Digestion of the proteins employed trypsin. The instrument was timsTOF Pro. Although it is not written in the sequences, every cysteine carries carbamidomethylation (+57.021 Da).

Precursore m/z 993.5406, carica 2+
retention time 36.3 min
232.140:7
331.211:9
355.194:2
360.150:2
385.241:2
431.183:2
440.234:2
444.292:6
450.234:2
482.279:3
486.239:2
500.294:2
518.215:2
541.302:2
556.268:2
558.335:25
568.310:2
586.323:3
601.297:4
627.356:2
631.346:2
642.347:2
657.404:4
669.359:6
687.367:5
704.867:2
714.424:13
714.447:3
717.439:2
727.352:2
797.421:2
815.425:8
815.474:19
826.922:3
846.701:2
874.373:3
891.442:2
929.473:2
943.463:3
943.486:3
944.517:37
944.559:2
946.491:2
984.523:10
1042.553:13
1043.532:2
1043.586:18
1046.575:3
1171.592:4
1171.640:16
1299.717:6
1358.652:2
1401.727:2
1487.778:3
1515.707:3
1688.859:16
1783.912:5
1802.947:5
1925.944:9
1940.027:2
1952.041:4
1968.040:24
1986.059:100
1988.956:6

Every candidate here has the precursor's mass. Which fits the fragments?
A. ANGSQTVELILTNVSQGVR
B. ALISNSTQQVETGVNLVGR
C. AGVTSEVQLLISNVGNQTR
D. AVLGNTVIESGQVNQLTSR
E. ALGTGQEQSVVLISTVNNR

Answer: B (ALISNSTQQVETGVNLVGR). Matching b and y ions: 2 for A, 19 for B, 0 for C, 1 for D and 0 for E.

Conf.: 99%
What each peak is:
* 232.14 = y2
* 331.21 = y3
* 385.24 = b4
* 444.29 = y4
* 558.34 = y5
* 568.31 = b6-H2O
* 586.32 = b6
* 657.40 = y6
* 669.36 = b7-H2O
* 687.37 = b7
* 714.42 = y7
* 797.42 = b8-H2O
* 815.43 = b8
* 815.47 = y8
* 943.49 = b9
* 944.52 = y9
* 984.52 = parent-H2O^2
* 1042.55 = b10
* 1043.59 = y10
* 1171.59 = b11
* 1171.64 = y11
* 1487.78 = y14
* 1688.86 = y16
* 1986.06 = parent